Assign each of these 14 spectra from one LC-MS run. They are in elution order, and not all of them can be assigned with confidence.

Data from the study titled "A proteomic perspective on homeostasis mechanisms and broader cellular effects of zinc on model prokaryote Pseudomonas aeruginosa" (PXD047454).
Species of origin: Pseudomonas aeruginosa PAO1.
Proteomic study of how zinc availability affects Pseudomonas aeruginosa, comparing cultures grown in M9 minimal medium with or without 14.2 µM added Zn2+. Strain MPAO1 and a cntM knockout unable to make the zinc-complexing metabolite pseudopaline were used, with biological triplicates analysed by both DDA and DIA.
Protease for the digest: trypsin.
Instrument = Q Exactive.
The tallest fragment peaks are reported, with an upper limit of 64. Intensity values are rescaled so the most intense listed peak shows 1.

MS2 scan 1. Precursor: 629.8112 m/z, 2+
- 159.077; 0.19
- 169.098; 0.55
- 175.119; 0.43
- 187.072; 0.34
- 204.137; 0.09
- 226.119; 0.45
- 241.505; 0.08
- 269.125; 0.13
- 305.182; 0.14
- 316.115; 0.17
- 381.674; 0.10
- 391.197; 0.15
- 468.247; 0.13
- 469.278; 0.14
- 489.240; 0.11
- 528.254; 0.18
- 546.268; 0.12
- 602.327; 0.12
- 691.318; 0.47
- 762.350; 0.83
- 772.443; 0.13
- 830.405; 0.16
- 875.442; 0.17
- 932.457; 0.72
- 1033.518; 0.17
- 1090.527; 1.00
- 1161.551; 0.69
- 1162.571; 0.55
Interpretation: PAGTGLAYHSER - high
Formula: C54H83N17O18
Mass error: -1.9 ppm
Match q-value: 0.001
Protein match: DNA-directed RNA polymerase subunit beta' (rpoC, Q9HWC9)
Peptide ends: one end was not made by the enzyme
Labelled peaks: {"175.119": "y1", "391.197": "y3", "528.254": "y4", "691.318": "y5", "762.350": "y6", "381.674": "y6++", "875.442": "y7", "932.457": "y8", "1033.518": "y9", "1090.527": "y10", "1161.551": "y11", "169.098": "b2", "226.119": "b3", "159.077": "internal GT"}

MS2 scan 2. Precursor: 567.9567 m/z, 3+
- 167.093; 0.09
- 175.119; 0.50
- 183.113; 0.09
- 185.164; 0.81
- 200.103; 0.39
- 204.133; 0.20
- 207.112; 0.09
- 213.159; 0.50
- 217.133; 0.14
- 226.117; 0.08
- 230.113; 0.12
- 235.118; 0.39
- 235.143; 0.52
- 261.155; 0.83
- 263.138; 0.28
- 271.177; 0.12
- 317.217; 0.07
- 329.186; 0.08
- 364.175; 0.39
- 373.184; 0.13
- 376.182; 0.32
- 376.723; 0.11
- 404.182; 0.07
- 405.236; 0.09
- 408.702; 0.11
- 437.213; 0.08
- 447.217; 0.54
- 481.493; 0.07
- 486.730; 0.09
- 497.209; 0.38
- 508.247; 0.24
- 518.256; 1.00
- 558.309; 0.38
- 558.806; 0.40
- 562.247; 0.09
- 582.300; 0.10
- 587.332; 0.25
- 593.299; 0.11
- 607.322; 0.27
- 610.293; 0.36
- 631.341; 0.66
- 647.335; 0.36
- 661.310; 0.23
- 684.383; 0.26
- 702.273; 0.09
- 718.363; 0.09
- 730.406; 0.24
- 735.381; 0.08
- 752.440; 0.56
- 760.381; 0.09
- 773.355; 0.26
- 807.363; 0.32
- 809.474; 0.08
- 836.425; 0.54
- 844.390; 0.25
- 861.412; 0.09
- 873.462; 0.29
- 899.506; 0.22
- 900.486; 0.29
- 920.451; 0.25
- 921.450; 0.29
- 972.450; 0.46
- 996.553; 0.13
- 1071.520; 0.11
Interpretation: SSQH(cam)IYAQVIAADGGK - low; alternatively (cam)-SSQHIYAQVIAADGGK - very low
Labelled peaks under the best match: {"204.133": "y2", "261.155": "y3", "376.182": "y4", "447.217": "y5", "518.256": "y6", "631.341": "y7", "730.406": "y8", "497.209": "b4", "610.293": "b5", "773.355": "b6", "844.390": "b7", "972.450": "b8", "486.730": "b8++", "1071.520": "b9", "582.300": "a5"}

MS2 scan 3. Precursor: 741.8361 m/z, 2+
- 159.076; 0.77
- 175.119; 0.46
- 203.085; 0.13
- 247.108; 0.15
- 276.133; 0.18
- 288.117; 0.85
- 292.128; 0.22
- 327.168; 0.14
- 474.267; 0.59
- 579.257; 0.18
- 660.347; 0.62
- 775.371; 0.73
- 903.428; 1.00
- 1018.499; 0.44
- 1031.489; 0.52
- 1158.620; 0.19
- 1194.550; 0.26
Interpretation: SAEYQQDWGLER selected as M+1 - high
Formula: C64H92N18O23
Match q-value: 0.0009
Protein match: Probable serine protease (PA3535, Q9HY75)
Labelled peaks: {"175.119": "y1", "474.267": "y4", "660.347": "y5", "775.371": "y6", "903.428": "y7", "1031.489": "y8", "1194.550": "y9", "159.076": "b2", "288.117": "b3", "292.128": "internal YQ"}

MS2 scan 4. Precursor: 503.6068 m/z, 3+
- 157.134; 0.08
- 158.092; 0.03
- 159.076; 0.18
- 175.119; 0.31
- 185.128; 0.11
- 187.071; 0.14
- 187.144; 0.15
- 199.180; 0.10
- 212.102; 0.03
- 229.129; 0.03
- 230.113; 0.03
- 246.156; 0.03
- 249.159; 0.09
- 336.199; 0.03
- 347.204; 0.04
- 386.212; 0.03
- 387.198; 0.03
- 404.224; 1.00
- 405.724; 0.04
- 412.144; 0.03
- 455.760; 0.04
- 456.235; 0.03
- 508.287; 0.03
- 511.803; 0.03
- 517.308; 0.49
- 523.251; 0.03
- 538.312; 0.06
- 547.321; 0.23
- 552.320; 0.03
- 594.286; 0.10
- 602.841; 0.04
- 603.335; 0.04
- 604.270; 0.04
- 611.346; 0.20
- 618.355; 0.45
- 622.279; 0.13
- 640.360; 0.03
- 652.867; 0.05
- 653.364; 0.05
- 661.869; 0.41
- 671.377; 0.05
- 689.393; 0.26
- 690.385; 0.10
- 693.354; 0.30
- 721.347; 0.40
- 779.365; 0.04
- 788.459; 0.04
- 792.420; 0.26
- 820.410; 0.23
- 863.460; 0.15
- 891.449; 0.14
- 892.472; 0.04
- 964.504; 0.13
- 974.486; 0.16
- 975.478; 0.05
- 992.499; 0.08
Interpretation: not identified

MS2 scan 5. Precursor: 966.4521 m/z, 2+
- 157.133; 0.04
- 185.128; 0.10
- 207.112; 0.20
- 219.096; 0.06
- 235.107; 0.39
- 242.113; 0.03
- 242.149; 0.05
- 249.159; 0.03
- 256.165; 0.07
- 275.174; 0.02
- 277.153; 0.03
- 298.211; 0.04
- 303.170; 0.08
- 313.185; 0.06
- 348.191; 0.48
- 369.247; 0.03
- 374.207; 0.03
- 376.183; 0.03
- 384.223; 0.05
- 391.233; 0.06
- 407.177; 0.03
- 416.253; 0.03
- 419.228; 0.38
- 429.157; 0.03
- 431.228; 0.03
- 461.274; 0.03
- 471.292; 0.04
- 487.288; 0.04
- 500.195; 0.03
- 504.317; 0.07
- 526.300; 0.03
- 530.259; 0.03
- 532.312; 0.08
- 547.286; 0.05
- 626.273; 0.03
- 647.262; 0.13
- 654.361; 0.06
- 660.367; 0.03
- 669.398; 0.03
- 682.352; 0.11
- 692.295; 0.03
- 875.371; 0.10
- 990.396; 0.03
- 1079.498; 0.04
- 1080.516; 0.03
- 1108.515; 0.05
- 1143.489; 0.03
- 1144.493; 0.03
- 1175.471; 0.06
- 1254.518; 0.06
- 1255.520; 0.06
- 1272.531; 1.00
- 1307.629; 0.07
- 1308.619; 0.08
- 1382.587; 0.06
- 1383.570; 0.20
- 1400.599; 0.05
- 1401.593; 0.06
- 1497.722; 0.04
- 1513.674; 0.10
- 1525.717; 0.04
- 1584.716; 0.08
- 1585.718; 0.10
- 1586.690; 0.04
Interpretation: AYIALQPGQDLDFATSAE and a sodium ion in place of a proton (+21.982 Da), position not fixed by the fragments - fairly high
Protein match: Large ribosomal subunit protein uL23 (rplW, Q9HWD7)
Labelled peaks: {"219.096": "y2", "407.177": "y4", "875.371": "y8", "990.396": "y9", "1175.471": "y11", "1272.531": "y12", "1400.599": "y13", "1513.674": "y14", "1584.716": "y15", "235.107": "b2", "348.191": "b3", "419.228": "b4", "532.312": "b5", "660.367": "b6", "1307.629": "b12", "1525.717": "b14", "1254.518": "y12-H2O", "1255.520": "y12-NH3", "1382.587": "y13-H2O", "1383.570": "y13-NH3", "207.112": "a2", "391.233": "a4", "504.317": "a5", "1497.722": "a14", "157.133": "internal IA-CO", "185.128": "internal IA", "242.149": "internal LQ", "249.159": "internal YI-CO", "277.153": "internal YI", "298.211": "internal IAL", "313.185": "internal ALQ", "461.274": "internal YIAL", "1401.593": "y13 iso1", "1585.718": "y15 iso1"}

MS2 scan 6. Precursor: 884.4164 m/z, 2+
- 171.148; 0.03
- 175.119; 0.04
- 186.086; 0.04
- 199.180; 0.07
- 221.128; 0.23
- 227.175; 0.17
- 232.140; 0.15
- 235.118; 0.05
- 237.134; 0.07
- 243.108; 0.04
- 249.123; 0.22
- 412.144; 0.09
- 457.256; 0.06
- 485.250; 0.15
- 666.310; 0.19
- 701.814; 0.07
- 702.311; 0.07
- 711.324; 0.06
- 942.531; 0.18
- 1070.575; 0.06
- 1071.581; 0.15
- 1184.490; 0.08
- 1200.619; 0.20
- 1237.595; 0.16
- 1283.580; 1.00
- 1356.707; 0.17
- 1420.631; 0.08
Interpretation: TFVHPLEYDLYYSV + a sodium ion in place of a proton (+21.982 Da) (site open) - low
Labelled peaks: {"1283.580": "y10", "1420.631": "y11", "249.123": "b2", "485.250": "b4", "1237.595": "b10", "701.814": "y11-H2O++", "221.128": "a2", "457.256": "a4", "235.118": "internal HP", "237.134": "internal VH", "702.311": "y11-H2O++ iso1"}

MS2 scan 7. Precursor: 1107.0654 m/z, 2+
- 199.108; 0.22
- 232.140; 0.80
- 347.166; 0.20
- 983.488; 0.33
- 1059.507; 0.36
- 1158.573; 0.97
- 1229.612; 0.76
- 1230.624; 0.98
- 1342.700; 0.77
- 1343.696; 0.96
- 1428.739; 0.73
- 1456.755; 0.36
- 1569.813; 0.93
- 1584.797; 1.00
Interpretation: TPENSVELLAVLQDDAVADGR selected as M+1 - fairly high
Formula: C93H154N26O36
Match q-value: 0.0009
Protein match: Folate-binding protein (PA0759, Q9I5H0)
Labelled peaks: {"232.140": "y2", "347.166": "y3", "1059.507": "y10", "1158.573": "y11", "1229.612": "y12", "1342.700": "y13", "199.108": "b2", "1230.624": "y12 iso1", "1343.696": "y13 iso1"}

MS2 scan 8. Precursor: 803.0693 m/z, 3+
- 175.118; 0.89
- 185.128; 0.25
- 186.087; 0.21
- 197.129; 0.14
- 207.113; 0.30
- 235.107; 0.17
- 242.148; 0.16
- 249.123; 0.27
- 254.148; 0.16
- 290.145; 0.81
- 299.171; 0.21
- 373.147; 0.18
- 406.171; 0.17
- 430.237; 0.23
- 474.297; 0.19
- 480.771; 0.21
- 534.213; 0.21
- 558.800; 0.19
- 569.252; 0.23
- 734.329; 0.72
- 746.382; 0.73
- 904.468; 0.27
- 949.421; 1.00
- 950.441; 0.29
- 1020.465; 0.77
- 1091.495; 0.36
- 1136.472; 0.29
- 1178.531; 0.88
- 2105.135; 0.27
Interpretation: QLYGGQVLGQALSAASQTVEDDR selected as M+1 - fairly high
Formula: C101H164N30O38
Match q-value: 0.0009
Protein match: Acyl-CoA thioesterase 2 (tesB, Q9HX74)
Labelled peaks: {"175.118": "y1", "290.145": "y2", "534.213": "y4", "734.329": "y6", "949.421": "y8", "1020.465": "y9", "1091.495": "y10", "1178.531": "y11", "242.148": "b2", "746.382": "b7", "185.128": "internal AL", "186.087": "internal GQ", "299.171": "internal LGQ", "406.171": "internal YGGQ"}

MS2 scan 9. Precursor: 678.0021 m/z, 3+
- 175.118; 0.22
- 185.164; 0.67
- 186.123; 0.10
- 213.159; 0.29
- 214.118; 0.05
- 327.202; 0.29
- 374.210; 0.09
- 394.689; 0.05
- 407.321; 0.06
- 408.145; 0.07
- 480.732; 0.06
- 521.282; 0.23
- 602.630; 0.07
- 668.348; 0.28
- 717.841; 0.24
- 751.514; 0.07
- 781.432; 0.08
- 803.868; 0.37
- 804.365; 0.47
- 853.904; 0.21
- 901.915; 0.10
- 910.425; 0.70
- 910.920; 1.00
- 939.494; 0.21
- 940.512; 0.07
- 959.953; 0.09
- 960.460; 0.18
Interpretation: IVNVGDVMQDSALFFAQR + a sodium ion in place of a proton (+21.982 Da) (site open) - fairly high
Protein match: UDP-2,3-diacetamido-2,3-dideoxy-D-glucuronate 2-epimerase (wbpI, G3XD61)
Labelled peaks: {"175.118": "y1", "374.210": "y3", "521.282": "y4", "668.348": "y5", "781.432": "y6", "939.494": "y8", "717.841": "y12++", "803.868": "y14++", "910.425": "y16++", "959.953": "y17++", "213.159": "b2", "327.202": "b3", "901.915": "y16-NH3++", "185.164": "a2", "186.123": "internal VN-CO", "214.118": "internal VN", "804.365": "y14++ iso1", "910.920": "y16++ iso1", "960.460": "y17++ iso1"}

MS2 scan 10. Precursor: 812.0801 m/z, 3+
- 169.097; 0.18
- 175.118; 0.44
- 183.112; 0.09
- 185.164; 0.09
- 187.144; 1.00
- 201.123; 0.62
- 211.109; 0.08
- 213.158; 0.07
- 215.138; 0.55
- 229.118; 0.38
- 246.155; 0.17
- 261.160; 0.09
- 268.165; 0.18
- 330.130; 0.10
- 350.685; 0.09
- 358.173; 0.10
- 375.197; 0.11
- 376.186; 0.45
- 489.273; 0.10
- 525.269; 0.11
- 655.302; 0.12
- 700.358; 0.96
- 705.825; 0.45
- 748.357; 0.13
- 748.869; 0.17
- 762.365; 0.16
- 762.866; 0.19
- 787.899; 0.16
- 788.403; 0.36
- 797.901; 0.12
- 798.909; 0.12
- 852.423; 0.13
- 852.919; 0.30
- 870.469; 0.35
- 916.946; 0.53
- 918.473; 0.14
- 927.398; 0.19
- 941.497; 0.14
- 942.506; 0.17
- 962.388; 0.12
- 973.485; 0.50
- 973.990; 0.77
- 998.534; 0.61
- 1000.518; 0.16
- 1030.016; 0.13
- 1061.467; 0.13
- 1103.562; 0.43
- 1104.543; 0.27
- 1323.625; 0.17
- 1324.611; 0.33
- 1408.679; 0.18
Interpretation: EVFLIEEPMAAAIGAGLPVEEAR with a sodium ion in place of a proton (+21.982 Da); the site is not settled - fairly high
Protein match: Cell shape-determining protein MreB (mreB, Q9HVU0)
Labelled peaks: {"175.118": "y1", "246.155": "y2", "375.197": "y3", "700.358": "y6", "350.685": "y6++", "870.469": "y8", "941.497": "y9", "998.534": "y10", "852.423": "y17++", "916.946": "y18++", "973.485": "y19++", "1030.016": "y20++", "1103.562": "y21++", "229.118": "b2", "376.186": "b3", "489.273": "b4", "1323.625": "b12", "211.109": "b2-H2O", "358.173": "b3-H2O", "201.123": "a2", "261.160": "internal FL", "268.165": "internal GLP", "330.130": "internal EEA", "973.990": "y19++ iso1"}

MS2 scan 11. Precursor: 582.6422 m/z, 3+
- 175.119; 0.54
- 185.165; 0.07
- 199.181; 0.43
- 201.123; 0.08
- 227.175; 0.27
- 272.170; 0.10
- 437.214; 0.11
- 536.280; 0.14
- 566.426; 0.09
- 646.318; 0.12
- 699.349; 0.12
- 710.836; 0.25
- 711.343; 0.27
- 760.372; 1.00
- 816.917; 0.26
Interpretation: LLVETLADGLYVFDR and a sodium ion in place of a proton (+21.982 Da), position not fixed by the fragments - fairly high
Protein match: Cytosol aminopeptidase (pepA, O68822)
Labelled peaks: {"175.119": "y1", "437.214": "y3", "536.280": "y4", "699.349": "y5", "646.318": "y11++", "710.836": "y12++", "760.372": "y13++", "816.917": "y14++", "227.175": "b2", "199.181": "a2", "711.343": "y12++ iso1"}

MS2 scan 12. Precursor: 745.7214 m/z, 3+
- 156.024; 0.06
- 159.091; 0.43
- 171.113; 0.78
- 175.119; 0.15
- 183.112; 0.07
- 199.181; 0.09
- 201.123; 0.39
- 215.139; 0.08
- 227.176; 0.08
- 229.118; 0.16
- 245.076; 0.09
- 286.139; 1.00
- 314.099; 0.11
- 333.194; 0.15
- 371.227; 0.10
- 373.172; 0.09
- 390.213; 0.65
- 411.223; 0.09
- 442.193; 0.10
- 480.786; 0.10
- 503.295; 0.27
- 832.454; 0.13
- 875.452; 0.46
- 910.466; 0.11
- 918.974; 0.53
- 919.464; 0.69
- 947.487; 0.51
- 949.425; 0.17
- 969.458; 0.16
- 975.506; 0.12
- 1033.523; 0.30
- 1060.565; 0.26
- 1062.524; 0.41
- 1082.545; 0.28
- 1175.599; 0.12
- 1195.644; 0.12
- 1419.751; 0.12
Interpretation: GLDLSPTNELLIDESLIGWK with a sodium ion in place of a proton (+21.982 Da); the site is not settled - fairly high
Protein match: Carbamoyl phosphate synthase large chain (carB, P38100)
Labelled peaks: {"333.194": "y2", "390.213": "y3", "503.295": "y4", "832.454": "y7", "947.487": "y8", "1060.565": "y9", "875.452": "y15++", "918.974": "y16++", "975.506": "y17++", "171.113": "b2", "286.139": "b3", "949.425": "b9", "1062.524": "b10", "1175.599": "b11", "1419.751": "y12-H2O", "910.466": "y16-NH3++", "183.112": "internal LS-H2O", "199.181": "internal LL-CO", "201.123": "internal LS", "227.176": "internal LL", "229.118": "internal LD", "245.076": "internal DE", "371.227": "internal SLIG", "159.091": "imm. W"}

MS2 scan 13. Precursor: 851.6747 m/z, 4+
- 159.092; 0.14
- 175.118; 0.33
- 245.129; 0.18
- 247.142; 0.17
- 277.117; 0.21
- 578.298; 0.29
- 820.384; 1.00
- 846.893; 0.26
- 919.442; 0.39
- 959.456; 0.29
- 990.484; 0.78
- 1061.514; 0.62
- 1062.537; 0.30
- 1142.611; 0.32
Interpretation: AAFEYAQAHQQLADWSAALGVLAAVSQDDTVR selected as M+1 - low
Labelled peaks: {"175.118": "y1", "820.384": "y7", "919.442": "y8", "990.484": "y9", "1061.514": "y10", "277.117": "internal FE", "159.092": "imm. W"}

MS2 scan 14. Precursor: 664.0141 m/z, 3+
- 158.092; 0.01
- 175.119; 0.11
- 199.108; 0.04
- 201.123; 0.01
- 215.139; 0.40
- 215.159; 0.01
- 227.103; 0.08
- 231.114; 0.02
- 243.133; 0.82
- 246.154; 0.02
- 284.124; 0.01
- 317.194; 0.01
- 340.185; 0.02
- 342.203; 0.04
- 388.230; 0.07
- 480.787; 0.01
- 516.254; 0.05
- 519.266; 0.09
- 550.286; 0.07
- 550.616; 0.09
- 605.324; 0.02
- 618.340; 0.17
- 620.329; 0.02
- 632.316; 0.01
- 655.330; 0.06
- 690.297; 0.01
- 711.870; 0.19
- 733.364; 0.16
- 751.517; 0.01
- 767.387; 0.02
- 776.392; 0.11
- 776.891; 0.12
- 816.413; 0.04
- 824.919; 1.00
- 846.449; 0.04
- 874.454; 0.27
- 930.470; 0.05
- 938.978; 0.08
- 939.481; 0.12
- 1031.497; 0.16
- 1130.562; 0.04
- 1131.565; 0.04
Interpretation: IEVPEIAEQLIDVMAAAR plus a sodium ion in place of a proton (+21.982 Da), site not determined - fairly high
Protein match: Transcription termination/antitermination protein NusA (nusA, Q9HV54)
Labelled peaks: {"175.119": "y1", "246.154": "y2", "317.194": "y3", "388.230": "y4", "519.266": "y5", "618.340": "y6", "733.364": "y7", "846.449": "y8", "655.330": "y12++", "711.870": "y13++", "776.392": "y14++", "824.919": "y15++", "874.454": "y16++", "938.978": "y17++", "243.133": "b2", "342.203": "b3", "1031.497": "b9", "158.092": "y1-NH3", "767.387": "y14-H2O++", "816.413": "y15-NH3++", "550.286": "b5-H2O", "215.139": "a2", "199.108": "internal PE-CO", "227.103": "internal PE", "231.114": "internal VM", "340.185": "internal PEI", "776.891": "y14++ iso1", "939.481": "y17++ iso1"}